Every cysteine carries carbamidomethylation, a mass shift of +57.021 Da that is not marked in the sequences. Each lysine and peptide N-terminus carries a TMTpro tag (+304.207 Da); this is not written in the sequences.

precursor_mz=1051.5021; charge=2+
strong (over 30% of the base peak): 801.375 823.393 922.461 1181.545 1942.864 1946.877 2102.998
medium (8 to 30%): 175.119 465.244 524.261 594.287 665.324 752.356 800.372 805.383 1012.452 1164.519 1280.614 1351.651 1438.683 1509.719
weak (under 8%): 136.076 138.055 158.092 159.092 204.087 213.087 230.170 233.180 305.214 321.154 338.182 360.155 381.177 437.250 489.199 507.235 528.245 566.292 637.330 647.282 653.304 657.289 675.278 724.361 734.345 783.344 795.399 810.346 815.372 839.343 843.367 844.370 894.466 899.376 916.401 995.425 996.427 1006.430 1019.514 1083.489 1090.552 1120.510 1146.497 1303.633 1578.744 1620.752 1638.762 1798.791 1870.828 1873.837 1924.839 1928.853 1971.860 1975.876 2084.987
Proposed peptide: CEASAVPAPDFEWYR
Confidence in the match: 99%
Also possible: none
PTMs: only the fixed ones | Precursor mass error: -0.2 ppm | Explained intensity: 40% | Cleavages seen: 13 of 14 | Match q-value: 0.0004 | Source protein: Limbic system-associated membrane protein (Lsamp, Q62813) | Organism: Rattus norvegicus | Precursor neutral mass: 2100.990 Da
Ion assignments: imm(Y) 136.076, y_1-NH3 158.092, imm(W) 159.092, y_1 175.119, whole tag 305.214, y_2-NH3 321.154, y_2 338.182, internal-PDF 360.155, internal-PAPD 381.177, a_1 437.250, b_1 465.244, internal-PDFE 489.199, y_3-NH3 507.235, y_3 524.261, internal-PAPDF 528.245, a_2 566.292, b_2 594.287, a_3 637.330, y_4 653.304, internal-PAPDFE 657.289, b_3 665.324, internal-PDFEW 675.278, a_4 724.361, b_4-H2O 734.345, b_4 752.356, y_5-NH3 783.344, a_5 795.399, y_5 800.372, b_5-H2O 805.383, b_5 823.393, a_6 894.466, b_6 922.461, y_7-NH3 995.425, y_7 1012.452, b_7 1019.514, y_8 1083.489, b_8 1090.552, b_12 1578.744

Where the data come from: The specimen is from Rattus norvegicus. Sample conditions: material: hippocampus; time: young adult (8 weeks old at start); tmt mix: ethanol gavage and water gavage rats; fraction: 18. The proteins were cleaved with trypsin. The mass spectrometer was Q Exactive HF.